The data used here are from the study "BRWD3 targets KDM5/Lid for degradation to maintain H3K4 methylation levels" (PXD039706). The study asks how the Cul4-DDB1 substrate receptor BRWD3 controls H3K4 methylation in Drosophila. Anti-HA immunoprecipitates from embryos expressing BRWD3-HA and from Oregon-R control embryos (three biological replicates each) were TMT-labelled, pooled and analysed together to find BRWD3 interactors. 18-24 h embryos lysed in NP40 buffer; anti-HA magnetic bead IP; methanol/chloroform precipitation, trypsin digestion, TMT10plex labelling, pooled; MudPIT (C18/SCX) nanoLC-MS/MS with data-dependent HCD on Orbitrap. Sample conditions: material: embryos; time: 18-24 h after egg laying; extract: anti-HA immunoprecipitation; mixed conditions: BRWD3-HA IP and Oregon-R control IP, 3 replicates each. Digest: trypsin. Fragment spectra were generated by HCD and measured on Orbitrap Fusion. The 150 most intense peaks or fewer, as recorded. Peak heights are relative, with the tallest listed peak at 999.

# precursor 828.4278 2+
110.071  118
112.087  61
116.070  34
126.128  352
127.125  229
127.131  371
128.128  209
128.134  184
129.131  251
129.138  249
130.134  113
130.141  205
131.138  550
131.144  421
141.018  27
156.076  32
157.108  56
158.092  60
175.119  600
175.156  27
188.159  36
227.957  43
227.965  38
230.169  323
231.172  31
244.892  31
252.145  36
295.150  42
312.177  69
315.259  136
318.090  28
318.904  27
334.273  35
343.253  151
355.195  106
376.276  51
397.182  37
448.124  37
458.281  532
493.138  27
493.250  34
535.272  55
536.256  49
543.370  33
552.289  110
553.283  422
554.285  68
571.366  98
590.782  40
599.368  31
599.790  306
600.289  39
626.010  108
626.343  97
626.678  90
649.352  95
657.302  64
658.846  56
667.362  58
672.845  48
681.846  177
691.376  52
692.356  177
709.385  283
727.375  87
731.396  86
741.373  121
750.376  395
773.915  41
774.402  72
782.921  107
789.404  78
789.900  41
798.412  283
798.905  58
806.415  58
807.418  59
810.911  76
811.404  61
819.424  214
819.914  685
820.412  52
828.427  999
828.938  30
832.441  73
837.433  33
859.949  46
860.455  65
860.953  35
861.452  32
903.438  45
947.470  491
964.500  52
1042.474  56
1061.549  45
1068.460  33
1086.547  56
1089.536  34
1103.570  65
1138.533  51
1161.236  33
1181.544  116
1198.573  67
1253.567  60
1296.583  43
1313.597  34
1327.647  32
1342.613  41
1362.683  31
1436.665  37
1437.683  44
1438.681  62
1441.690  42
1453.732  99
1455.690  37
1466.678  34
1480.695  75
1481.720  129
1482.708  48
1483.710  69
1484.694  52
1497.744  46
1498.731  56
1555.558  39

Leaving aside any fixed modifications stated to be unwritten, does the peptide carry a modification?
Yes, as follows: a TMT 6/10/11-plex tag on the N-terminus and carbamidomethylation on C4.

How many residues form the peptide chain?
The peptide has 12 residues.

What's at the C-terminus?
That is arginine (R).

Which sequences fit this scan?
[+229.1629]-LDLC[+57.0215]TDRPGSHR, 99%

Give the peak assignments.
175.119 = y1, 312.177 = y2, 553.283 = y5, 709.385 = y6, 355.195 = y6++, 1198.573 = y10, 599.790 = y10++, 1313.597 = y11, 657.302 = y11++, 343.253 = b1, 458.281 = b2, 571.366 = b3, 731.396 = b4, 832.441 = b5, 947.470 = b6, 1103.570 = b7, 552.289 = b7++, 672.845 = b10++, 741.373 = b11++, 157.108 = y1-H2O, 158.092 = y1-NH3, 295.150 = y2-NH3, 535.272 = y5-H2O, 536.256 = y5-NH3, 691.376 = y6-H2O, 692.356 = y6-NH3, 1068.460 = y9-NH3, 1181.544 = y10-NH3, 590.782 = y10-H2O++, 1296.583 = y11-NH3, 1086.547 = b7-NH3, 1327.647 = b10-NH3, 315.259 = a1, 543.370 = a3, 819.424 = precursor-H2O++, 819.914 = precursor-NH3++, 828.427 = precursor++, 110.071 = imm(H), 112.087 = imm(R-NH3), 230.169 = whole tag, 126.128 = reporter, 127.125 = reporter, 127.131 = reporter, 128.128 = reporter, 128.134 = reporter, 129.131 = reporter, 129.138 = reporter, 130.134 = reporter, 130.141 = reporter, 131.138 = reporter, 131.144 = reporter, 231.172 = whole tag 13C, 554.285 = y5 13C, 600.289 = y10++ 13C, 820.412 = precursor-NH3++ 13C

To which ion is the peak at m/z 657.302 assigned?
m/z 657.302 is labelled y11++, which refers to the last 11 residues (DLCTDRPGSHR), charge 2+.